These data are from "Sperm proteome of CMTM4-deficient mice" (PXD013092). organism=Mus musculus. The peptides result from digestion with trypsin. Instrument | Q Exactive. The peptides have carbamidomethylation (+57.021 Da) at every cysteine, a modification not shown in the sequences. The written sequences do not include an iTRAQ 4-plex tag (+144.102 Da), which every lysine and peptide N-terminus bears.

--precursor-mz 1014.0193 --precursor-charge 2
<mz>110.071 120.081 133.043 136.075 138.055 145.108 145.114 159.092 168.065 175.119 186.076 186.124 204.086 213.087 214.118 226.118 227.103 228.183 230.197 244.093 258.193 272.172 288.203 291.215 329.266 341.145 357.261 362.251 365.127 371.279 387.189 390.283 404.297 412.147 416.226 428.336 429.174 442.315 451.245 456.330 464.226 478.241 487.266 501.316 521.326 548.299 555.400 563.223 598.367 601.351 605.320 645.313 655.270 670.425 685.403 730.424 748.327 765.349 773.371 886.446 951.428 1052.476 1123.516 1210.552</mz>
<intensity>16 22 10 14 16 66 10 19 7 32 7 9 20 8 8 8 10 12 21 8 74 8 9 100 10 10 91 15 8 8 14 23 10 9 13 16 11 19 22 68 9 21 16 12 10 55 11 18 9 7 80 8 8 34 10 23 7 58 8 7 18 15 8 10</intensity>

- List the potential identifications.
  LVVVDFSATWCGPCK
Confidence: 0.99
Competing matches: none in contention

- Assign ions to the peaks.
  imm. F = 120.081, imm. C(cam) = 133.043, tag ion = 145.108, imm. W = 159.092, a1 = 230.197, b1 = 258.193, y1 = 291.215, a2 = 329.266, b2 = 357.261, a3 = 428.336, y2 = 451.245, b3 = 456.330, y3 = 548.299, b4 = 555.400, y4 = 605.320, b5 = 670.425, y5-NH3 = 748.327, y5 = 765.349, y6 = 951.428, y7 = 1052.476, y8 = 1123.516, y9 = 1210.552

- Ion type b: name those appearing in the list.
  b1, b2, b3, b4 and b5.